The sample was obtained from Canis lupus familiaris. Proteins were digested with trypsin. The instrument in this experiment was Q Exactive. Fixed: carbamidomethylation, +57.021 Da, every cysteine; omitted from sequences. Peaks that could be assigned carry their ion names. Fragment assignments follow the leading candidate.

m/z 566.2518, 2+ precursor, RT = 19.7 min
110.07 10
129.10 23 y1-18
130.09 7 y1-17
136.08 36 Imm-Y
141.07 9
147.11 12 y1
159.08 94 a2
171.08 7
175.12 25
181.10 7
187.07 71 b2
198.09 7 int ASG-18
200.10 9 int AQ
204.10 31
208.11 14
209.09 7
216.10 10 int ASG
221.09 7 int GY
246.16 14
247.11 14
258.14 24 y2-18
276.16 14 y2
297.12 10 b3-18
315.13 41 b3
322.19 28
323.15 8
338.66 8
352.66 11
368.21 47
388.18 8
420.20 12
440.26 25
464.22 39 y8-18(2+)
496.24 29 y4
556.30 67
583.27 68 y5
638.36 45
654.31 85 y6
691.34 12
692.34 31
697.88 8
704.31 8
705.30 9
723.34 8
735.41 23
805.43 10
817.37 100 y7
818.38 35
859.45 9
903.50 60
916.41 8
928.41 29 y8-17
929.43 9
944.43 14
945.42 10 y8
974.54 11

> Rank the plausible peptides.
DAQYASGYEK - confident

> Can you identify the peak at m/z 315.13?
m/z 315.13 represents b3, namely the first 3 residues (DAQ), charge 1+.

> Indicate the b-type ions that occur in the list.
b2 and b3.

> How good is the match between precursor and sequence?
Error +0.9 ppm vs. calculated m/z 566.2513.